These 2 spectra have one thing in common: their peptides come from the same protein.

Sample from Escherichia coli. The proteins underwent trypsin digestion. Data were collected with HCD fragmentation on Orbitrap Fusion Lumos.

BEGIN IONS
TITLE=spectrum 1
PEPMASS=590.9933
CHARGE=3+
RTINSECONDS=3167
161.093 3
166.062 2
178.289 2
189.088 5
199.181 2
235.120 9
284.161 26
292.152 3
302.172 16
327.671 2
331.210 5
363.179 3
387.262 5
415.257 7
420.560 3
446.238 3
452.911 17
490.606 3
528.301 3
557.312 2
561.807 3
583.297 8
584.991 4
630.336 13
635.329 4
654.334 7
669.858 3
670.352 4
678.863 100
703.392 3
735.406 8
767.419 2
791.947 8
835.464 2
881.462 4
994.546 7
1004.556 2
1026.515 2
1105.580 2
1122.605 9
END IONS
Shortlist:
- TSLIPHQLNIAHDVGR, 99%
Peak annotations:
678.863  y12++
284.161  b3-H2O
302.172  b3
630.336  y11++
235.120  int. PH
1122.605  y10
735.406  y13++
583.297  y5
791.947  y14++
415.257  b4
654.334  y6
994.546  y9
331.210  y3
189.088  b2
387.262  a4
881.462  y8
584.991  p-H2O+++
670.352  y12-NH3++
490.606  y13+++
528.301  y14+++
446.238  y4
561.807  y10++
292.152  y5++
161.093  a2
363.179  int. PHQ
703.392  int. PHQLNI
669.858  y12-H2O++
1004.556  b9
557.312  y15+++
1105.580  y10-NH3
767.419  y7
835.464  y15++
327.671  y6++

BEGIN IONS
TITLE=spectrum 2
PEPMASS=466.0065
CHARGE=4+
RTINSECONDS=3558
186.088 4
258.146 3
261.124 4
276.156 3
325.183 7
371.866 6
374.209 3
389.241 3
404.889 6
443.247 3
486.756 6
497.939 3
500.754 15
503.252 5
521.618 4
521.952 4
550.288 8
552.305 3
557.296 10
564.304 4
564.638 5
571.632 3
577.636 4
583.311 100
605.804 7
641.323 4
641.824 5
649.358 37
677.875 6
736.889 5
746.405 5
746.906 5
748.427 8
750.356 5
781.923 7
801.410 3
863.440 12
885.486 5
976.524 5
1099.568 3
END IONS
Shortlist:
- IGQAHDIQIHVPYLEK, 99%
Peak annotations:
583.311  y15+++
649.358  y5
863.440  b8
557.296  b10++
748.427  y6
325.183  y5++
781.923  y13++
404.889  b11+++
371.866  b10+++
677.875  y11++
746.906  y12++ iso1
976.524  b9
746.405  y12++
564.638  y14+++ iso1
736.889  b13++
503.252  int. PYLE
885.486  y7
521.952  y13+++ iso1
261.124  int. PY
186.088  int. GQ
521.618  y13+++
564.304  y14+++
276.156  y2
389.241  y3
374.209  int. PYL
258.146  y2-H2O
552.305  y4
497.939  y12+++
443.247  y7++

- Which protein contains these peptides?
  RNA polymerase-associated protein RapA (rapA, P60241).

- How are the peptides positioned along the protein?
  TSLIPHQLNIAHDVGR (152-167), IGQAHDIQIHVPYLEK (600-615).

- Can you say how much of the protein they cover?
  The protein has 968 residues and they cover 32 of them (3%).